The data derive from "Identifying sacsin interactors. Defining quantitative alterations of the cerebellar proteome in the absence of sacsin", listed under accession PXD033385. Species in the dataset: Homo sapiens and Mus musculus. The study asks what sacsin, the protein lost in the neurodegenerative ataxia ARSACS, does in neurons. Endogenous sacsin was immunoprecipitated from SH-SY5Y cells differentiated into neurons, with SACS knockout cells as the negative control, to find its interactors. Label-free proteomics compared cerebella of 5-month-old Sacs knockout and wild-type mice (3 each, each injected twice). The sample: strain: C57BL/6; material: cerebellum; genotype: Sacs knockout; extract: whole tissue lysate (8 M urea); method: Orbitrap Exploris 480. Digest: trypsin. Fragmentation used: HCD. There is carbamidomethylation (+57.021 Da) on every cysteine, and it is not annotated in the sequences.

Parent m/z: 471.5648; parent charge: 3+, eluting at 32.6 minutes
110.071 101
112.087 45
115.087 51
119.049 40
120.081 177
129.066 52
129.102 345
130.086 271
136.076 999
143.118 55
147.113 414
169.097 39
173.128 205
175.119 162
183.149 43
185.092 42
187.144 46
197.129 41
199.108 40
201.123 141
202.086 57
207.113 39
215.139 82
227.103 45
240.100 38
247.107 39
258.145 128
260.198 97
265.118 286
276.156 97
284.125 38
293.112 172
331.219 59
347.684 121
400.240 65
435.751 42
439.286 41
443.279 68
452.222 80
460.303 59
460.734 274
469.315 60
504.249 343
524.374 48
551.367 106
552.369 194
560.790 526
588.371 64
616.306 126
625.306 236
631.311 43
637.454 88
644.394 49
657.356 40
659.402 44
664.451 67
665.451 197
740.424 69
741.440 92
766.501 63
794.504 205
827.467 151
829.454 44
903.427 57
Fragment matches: 175.119 -> y1 +R; 331.219 -> y2 +R; 347.684 -> y5^2+ +AYE; 460.734 -> y7^2+ +PE; 504.249 -> y8^2+ +S; 560.790 -> y9^2+ +I; 625.306 -> y10^2+ +E; 293.112 -> b2 +YE; 903.427 -> y7-17; 452.222 -> y7-17^2+; 616.306 -> y10-18^2+; 265.118 -> a2; 173.128 -> internal IS-28; 185.092 -> internal SP; 199.108 -> internal PE-28; 201.123 -> internal IS; 227.103 -> internal PE; 112.087 -> immonium R-17; 136.076 -> immonium Y
Candidate sequences:
  YEISPEAYERR (prob. 99%)
Modified residues: none
Molecular formula: C62H93N17O21
Calculated mass: 1411.6732 Da
Bonds covered: 7 of 10
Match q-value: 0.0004
Taxon: Mus musculus
Order taken from the database: P5-E6, A7-E9